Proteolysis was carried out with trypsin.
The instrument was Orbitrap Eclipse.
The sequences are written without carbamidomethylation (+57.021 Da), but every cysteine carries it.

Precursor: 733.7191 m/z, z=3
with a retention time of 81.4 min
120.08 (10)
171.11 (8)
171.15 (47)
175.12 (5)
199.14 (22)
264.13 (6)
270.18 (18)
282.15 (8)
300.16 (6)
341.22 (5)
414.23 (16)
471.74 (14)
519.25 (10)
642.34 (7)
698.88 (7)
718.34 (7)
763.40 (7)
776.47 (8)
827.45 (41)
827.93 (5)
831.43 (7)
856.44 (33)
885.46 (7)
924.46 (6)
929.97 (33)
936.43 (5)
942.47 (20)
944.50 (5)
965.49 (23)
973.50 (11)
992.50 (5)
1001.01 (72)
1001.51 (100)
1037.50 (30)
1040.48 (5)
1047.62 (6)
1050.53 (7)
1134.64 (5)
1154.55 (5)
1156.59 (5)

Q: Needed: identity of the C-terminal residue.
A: Residue: arginine (R).

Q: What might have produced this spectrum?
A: VVAAFGEEILLDN(+0.98)GEVNRPR
How sure: 0.99

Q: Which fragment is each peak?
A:
immonium F	120.08
internal-VA	171.11
a2	171.15
y1	175.12
b2	199.14
b3	270.18
b4	341.22
y7 2+	414.23
y8 2+	471.74
y11 2+	642.34
y12 2+	698.88
y13 2+	763.40
y7	827.45
y14 2+	827.93
y15 2+	856.44
y8-H2O	924.46
y16 2+	929.97
y8	942.47
y17 2+	965.49
y18-NH3 2+	992.50
y18 2+	1001.01
y18 2+ M+1	1001.51
y9-NH3	1040.48
y19 2+	1050.53

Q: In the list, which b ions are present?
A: b2, b3 and b4.

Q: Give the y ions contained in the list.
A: y1, y7, y8, y11, y12, y13, y14, y15, y16, y17, y18 and y19.